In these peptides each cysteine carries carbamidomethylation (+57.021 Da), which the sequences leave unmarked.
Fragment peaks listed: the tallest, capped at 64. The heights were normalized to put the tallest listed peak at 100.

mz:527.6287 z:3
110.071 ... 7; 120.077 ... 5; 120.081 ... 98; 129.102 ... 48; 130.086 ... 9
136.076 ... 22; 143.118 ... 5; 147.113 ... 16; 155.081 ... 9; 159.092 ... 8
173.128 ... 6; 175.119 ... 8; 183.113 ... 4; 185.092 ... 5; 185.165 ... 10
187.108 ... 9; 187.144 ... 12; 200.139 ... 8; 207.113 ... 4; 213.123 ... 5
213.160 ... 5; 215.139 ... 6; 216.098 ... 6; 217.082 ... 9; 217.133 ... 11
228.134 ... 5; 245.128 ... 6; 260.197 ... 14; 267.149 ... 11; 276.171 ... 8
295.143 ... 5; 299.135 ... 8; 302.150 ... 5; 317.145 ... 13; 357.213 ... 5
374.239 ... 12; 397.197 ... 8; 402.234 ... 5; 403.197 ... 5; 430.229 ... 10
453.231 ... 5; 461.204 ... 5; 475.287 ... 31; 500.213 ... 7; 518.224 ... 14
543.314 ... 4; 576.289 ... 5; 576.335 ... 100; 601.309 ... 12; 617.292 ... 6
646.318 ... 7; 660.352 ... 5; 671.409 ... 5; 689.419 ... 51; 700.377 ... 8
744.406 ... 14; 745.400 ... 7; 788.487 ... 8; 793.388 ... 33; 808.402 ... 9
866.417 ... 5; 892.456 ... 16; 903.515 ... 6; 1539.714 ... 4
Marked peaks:
m/z 147.113: y1
m/z 260.197: y2
m/z 374.239: y3
m/z 475.287: y4
m/z 576.335: y5
m/z 689.419: y6
m/z 788.487: y7
m/z 903.515: y8
m/z 276.171: b2
m/z 793.388: b7
m/z 397.197: b7 2+
m/z 892.456: b8
m/z 129.102: y1-H2O
m/z 130.086: y1-NH3
m/z 357.213: y3-NH3
m/z 671.409: y6-H2O
m/z 207.113: b4-NH3 2+
m/z 660.352: b6-H2O
m/z 155.081: int. GP
m/z 185.165: int. VI-CO
m/z 187.144: int. IT-CO
m/z 200.139: int. NL-CO
m/z 213.160: int. VI
m/z 215.139: int. IT
m/z 216.098: int. TN
m/z 217.082: int. TD
m/z 217.133: int. PF-CO
m/z 228.134: int. NL
m/z 245.128: int. PF
m/z 299.135: int. TTN-H2O
m/z 302.150: int. GPF
m/z 317.145: int. TTN
m/z 403.197: int. GPFT
m/z 430.229: int. ITTN
m/z 461.204: int. PFTD
m/z 120.081: immonium F
Likeliest peptide: FKGPFTDVITTNLK (almost certain)
Modifications: none | Theoretical neutral mass: 1579.8610 Da | Precursor mass error: +2.1 ppm | From protein: Vesicle-associated membrane protein-associated protein A (VAPA, A0A8P4G5P0) | Observed mass: 1579.864 Da | Order not fixed by the main ion series: F1-K2, G3-T6

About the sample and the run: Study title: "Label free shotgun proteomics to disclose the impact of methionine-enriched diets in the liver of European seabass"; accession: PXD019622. Sample species: Dicentrarchus labrax. Cleaved with trypsin. Spectrometer: Q Exactive.